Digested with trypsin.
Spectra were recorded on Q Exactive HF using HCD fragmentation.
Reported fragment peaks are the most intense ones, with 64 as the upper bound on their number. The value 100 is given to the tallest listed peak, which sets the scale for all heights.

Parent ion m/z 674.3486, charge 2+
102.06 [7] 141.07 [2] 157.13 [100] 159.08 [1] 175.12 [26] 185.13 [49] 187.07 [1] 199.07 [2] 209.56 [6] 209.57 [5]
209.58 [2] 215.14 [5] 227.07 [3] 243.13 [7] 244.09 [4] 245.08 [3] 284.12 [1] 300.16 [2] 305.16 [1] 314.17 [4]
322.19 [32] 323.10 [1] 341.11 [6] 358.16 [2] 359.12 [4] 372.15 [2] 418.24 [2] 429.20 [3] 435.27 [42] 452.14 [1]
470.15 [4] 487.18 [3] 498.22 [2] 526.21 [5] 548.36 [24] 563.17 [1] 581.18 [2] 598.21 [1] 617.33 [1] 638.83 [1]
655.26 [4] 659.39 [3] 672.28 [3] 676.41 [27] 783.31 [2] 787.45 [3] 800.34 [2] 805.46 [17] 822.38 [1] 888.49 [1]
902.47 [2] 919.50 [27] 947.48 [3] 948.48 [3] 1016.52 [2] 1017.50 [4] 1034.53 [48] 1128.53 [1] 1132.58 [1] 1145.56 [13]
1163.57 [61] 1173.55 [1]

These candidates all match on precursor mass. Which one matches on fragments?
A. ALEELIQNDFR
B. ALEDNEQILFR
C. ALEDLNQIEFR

B.

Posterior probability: 99%
Matched peaks: imm E 102.06, a_2 157.13, y_1 175.12, b_2 185.13, LE-CO internal 215.14, ED-H2O internal 227.07, LE internal 243.13, NE internal 244.09, ED internal 245.08, y_2-NH3 305.16, b_3 314.17, y_2 322.19, EDN-H2O internal 341.11, LED internal 358.16, EDN internal 359.12, NEQ internal 372.15, y_3-NH3 418.24, b_4 429.20, y_3 435.27, DNEQ internal 487.18, b_5-NH3 526.21, y_4 548.36, y_10(2+) 638.83, b_6-NH3 655.26, y_5-NH3 659.39, b_6 672.28, y_5 676.41, b_7-NH3 783.31, y_6-H2O 787.45, b_7 800.34, y_6 805.46, y_7-NH3 902.47, y_7 919.50, y_8-H2O 1016.52, y_8-NH3 1017.50, y_8 1034.53, y_9-H2O 1145.56, y_9 1163.57